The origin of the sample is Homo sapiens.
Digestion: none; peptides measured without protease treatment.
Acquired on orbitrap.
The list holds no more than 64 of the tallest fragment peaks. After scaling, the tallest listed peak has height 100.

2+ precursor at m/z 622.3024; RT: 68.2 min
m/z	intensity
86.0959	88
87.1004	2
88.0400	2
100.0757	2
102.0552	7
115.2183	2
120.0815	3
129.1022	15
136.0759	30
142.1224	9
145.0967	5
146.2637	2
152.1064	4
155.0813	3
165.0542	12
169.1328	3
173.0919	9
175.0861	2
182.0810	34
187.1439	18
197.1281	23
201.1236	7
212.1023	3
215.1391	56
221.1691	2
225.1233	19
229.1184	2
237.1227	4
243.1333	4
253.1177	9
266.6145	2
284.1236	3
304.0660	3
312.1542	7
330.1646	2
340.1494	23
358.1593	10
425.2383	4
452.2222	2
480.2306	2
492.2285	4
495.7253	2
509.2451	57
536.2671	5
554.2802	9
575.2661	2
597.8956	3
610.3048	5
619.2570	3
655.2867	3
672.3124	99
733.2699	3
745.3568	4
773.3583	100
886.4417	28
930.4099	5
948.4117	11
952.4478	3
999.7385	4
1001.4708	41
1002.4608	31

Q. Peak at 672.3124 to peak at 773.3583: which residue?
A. That is a gap of 101.0459, so it matches threonine (T) (residue mass 101.0477).

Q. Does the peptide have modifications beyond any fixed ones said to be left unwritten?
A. No, none.

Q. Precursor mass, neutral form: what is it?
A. Using (m/z − 1.00728) × 2, the mass is 1242.590 Da.

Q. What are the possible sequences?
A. ELDLTYGNRY
How sure: firm
Next best: nothing close

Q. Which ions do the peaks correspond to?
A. y(6) = 773.3583; y(5) = 672.3124; L/I immonium = 86.0959; y(4) = 509.2451; a(2) = 215.1391; y(8) = 1001.4708; y(1) = 182.0810; Y immonium = 136.0759; y(7) = 886.4417; b(3)-H2O = 340.1494; b(2)-H2O = 225.1233; b(3) = 358.1593; b(5)-H2O = 554.2802; internal LD-CO = 201.1236; a(1) = 102.0552; b(2) = 243.1333; y(5)-NH3 = 655.2867; y(3) = 452.2222; a(3) = 330.1646; internal LD = 229.1184; D immonium = 88.0400; L/I immonium isotope = 87.1004

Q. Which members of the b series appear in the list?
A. b2 and b3.

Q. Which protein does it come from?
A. Glucose-6-phosphate 1-dehydrogenase (G6PD, P11413), residues 419 to 428.

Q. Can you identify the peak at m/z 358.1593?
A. m/z 358.1593 represents b(3), namely the first 3 residues (ELD), charge 1+.

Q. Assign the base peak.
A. m/z 773.3583 is y(6): the last 6 residues (TYGNRY), charge 1+.